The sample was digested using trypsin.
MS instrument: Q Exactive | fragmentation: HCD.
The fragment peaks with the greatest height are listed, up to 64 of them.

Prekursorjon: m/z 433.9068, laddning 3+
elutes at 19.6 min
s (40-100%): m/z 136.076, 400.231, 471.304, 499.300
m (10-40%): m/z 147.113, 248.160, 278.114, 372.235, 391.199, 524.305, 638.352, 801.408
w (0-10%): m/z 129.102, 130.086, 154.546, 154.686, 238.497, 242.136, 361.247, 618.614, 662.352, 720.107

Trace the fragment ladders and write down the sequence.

Taking the precursor at m/z 433.9068 with its charge of 3+, we get a neutral mass of 1298.699 Da.

y ladder as read from the C-terminus, with water plus a proton (19.018) as the base:
y1 147.113: +128.095 = K
y2 248.160: +101.047 = T
y3 361.247: +113.087 = L/I
y4 524.305: +163.058 = Y
y5 638.352: +114.047 = N
y6 801.408: +163.056 = Y
The gap from the last y ion to the whole peptide (MH+) is 498.30, which corresponds to a stretch that the mass alone does not identify

b ladder from the N-terminus, baseline proton = 1.007:
b 400.231: +399.224 = a stretch that the mass alone does not identify
b 499.300: +99.069 = V
b 662.352: +163.052 = Y

Together the steps give <399.224>VYNYLTK, with each open stretch written as its mass. L stands for leucine or isoleucine, which have the same mass.

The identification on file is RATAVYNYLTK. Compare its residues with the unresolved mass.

399.224 = RATA (calculated 399.223)
Its calculated mass is 1298.698 Da, and the precursor gives 1298.699.

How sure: 99%
Ions assigned: y1-H2O (129.102), y1-NH3 (130.086), imm. Y (136.076), y1 (147.113), y2 (248.160), internal YN (278.114), y3 (361.247), a4 (372.235), internal NYL (391.199), b4 (400.231), a5 (471.304), b5 (499.300), y4 (524.305), y5 (638.352), b6 (662.352), y6 (801.408)